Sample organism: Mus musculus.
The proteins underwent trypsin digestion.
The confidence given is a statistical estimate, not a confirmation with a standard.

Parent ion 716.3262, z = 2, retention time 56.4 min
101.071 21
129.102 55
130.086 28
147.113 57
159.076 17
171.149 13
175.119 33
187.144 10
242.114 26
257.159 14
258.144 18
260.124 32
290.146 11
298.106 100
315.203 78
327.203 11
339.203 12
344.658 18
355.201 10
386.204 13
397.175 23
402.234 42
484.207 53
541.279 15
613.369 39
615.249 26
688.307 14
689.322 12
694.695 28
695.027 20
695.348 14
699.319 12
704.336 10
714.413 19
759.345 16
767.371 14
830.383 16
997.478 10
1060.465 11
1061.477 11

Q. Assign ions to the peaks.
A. 147.113 [y1 +K]; 298.106 [y2 +C[+47.9847]]; 397.175 [y3 +V]; 484.207 [y4 +S]; 615.249 [y5 +M]; 159.076 [b2 +TG]; 260.124 [b3 +T]; 129.102 [y1-H2O]; 130.086 [y1-NH3]; 242.114 [b3-H2O]; 355.201 [b4-H2O]; 101.071 [Imm-Q]

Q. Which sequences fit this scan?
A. TGTLTTNQMSVC[+47.9847]K
Estimated confidence: strong, 90%
Other contenders: -

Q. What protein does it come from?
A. Sarcoplasmic/endoplasmic reticulum calcium ATPase 1 (Atp2a1, Q8R429), residues 353 to 365.

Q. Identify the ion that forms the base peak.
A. m/z 298.106: y2, the last 2 residues (CK), charge 1+.